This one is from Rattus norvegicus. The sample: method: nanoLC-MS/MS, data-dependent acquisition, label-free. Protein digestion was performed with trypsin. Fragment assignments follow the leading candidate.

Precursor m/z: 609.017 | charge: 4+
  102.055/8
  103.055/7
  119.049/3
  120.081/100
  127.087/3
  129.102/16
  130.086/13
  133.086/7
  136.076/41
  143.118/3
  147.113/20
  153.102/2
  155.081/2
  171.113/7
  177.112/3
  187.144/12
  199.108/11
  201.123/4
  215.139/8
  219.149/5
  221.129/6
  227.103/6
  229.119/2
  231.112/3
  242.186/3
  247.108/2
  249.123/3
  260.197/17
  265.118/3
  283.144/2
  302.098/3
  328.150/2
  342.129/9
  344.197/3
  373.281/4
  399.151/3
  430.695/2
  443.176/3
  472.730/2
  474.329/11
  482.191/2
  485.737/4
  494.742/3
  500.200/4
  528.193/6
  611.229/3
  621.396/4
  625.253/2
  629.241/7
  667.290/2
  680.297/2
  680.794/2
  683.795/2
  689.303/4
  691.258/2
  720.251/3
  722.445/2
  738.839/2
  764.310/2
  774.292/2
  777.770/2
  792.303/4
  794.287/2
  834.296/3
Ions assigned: {"y1 +K": 147.11, "y2 +L": 260.20, "y3 +I": 373.28, "y3²⁺": 187.14, "y4 +T": 474.33, "y5 +F": 621.40, "y6 +T": 722.45, "b2 +TP": 199.11, "b3 +E": 328.15, "b4 +D": 443.18, "b5 +G": 500.20, "b6 +E": 629.24, "b7 +Y": 792.30, "y1-H2O": 129.10, "y1-NH3": 130.09, "y2-H2O": 242.19, "y12-H2O²⁺": 689.30, "y13-H2O²⁺": 738.84, "b5-H2O": 482.19, "b6-H2O": 611.23, "b7-H2O": 774.29, "a2": 171.11, "a7": 764.31, "internal-VE-CO": 201.12, "internal-TI": 215.14, "internal-TF-CO": 221.13, "internal-PE": 227.10, "internal-VE": 229.12, "internal-TF-H2O": 231.11, "internal-TF": 249.12, "internal-EDG": 302.10, "internal-PED": 342.13, "internal-PEDG": 399.15, "internal-PEDGE": 528.19, "internal-PEDGEY": 691.26, "imm E": 102.06, "imm F": 120.08, "imm Y": 136.08}
Peptide call: TPEDGEYFVEYDGGNTFTILK with a calcium ion in place of two protons (+37.947 Da); the site is not settled
Match probability: 90%
Measured neutral mass: 2432.039 Da